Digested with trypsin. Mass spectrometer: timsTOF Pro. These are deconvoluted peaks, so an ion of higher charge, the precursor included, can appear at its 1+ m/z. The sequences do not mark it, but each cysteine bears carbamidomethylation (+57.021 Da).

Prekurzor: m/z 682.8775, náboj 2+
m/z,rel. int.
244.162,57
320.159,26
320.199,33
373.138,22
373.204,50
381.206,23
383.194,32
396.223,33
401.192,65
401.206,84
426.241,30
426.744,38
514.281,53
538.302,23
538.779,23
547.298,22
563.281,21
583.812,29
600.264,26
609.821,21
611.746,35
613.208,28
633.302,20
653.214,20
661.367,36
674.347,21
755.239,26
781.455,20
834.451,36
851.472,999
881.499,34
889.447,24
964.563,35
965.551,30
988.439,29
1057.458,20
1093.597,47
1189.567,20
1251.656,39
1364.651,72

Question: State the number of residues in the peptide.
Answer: It contains 13 residues.

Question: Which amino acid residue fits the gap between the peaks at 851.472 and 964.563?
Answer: The difference is 113.091, which corresponds to leucine or isoleucine (L/I), residue mass 113.084.

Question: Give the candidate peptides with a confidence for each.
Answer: LSAELPADRPAPK
Est. probability: 99%

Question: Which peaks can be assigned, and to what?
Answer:
- 244.162: y2
- 373.204: a4
- 383.194: b4-18
- 401.206: b4
- 426.241: y8^2+
- 514.281: b5
- 538.302: y10-18^2+
- 538.779: y10-17^2+
- 547.298: y10^2+
- 609.821: b12^2+
- 834.451: y8-17
- 851.472: y8
- 964.563: y9
- 1093.597: y10
- 1251.656: y12

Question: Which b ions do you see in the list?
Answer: b4, b5 and b12.

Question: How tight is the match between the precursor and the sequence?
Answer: That is an error of -4.0 ppm, since the calculated m/z is 682.8803.

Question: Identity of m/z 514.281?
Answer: m/z 514.281 is due to b5, that is, the first 5 residues (LSAEL), charge 1+.

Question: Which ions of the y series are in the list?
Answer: y2, y8, y9, y10 and y12.